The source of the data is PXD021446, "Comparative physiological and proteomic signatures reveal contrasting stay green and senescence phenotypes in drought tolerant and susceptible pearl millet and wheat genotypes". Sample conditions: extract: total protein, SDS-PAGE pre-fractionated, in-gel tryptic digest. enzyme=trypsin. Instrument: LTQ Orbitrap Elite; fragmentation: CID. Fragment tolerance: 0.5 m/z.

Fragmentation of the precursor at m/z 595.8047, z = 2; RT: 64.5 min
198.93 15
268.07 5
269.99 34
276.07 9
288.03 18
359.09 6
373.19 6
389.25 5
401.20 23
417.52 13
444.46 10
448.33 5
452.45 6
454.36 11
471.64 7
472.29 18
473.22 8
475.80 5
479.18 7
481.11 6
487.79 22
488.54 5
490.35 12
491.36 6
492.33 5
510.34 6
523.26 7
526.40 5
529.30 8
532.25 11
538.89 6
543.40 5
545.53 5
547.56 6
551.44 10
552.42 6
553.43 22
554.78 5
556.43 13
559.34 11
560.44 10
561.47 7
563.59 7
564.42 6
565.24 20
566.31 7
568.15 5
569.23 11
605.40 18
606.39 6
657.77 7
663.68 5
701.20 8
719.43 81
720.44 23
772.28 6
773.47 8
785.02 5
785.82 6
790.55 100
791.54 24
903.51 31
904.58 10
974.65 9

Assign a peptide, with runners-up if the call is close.
  DTALANDTLTR (confidence 0.99)

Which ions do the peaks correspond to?
* 276.07 = y2
* 288.03 = b3
* 373.19 = a4
* 389.25 = y3
* 401.20 = b4
* 452.45 = y8++
* 454.36 = b5-H2O
* 472.29 = b5
* 487.79 = y9++
* 490.35 = y4
* 569.23 = b6-NH3
* 605.40 = y5
* 606.39 = y5 M+1
* 719.43 = y6
* 720.44 = y6 M+1
* 773.47 = y7-NH3
* 790.55 = y7
* 791.54 = y7 M+1
* 903.51 = y8
* 904.58 = y8 M+1
* 974.65 = y9

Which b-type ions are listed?
b3, b4 and b5.